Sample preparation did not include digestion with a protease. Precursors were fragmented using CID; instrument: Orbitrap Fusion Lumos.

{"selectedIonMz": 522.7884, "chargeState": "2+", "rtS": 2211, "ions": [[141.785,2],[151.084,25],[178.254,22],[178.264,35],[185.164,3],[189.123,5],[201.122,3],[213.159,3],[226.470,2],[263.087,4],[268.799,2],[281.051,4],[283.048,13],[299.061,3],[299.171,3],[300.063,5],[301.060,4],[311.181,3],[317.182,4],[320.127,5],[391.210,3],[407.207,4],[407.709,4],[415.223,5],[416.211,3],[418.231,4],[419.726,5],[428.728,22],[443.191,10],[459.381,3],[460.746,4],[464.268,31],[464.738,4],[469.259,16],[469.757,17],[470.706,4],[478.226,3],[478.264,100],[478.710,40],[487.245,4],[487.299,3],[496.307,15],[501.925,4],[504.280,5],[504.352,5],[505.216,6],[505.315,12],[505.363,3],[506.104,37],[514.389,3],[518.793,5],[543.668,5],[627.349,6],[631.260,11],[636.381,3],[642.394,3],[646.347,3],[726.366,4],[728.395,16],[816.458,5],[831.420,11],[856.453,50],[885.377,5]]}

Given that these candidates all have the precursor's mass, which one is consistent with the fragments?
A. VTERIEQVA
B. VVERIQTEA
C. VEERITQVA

VEERITQVA (C). For the b and y ions, the match counts are 7 for A, 1 for B and 9 for C.

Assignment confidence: probable, 95%
Peaks accounted for:
- 478.264: b8^2
- 856.453: b7
- 428.728: b7^2
- 469.757: b8-18^2 iso1
- 728.395: b6
- 469.259: b8-18^2
- 627.349: b5
- 189.123: y2
- 816.458: y7
- 419.726: b7-18^2
- 418.231: y4
- 464.738: y8-17^2
- 317.182: y3
- 201.122: a2
- 299.171: y3-18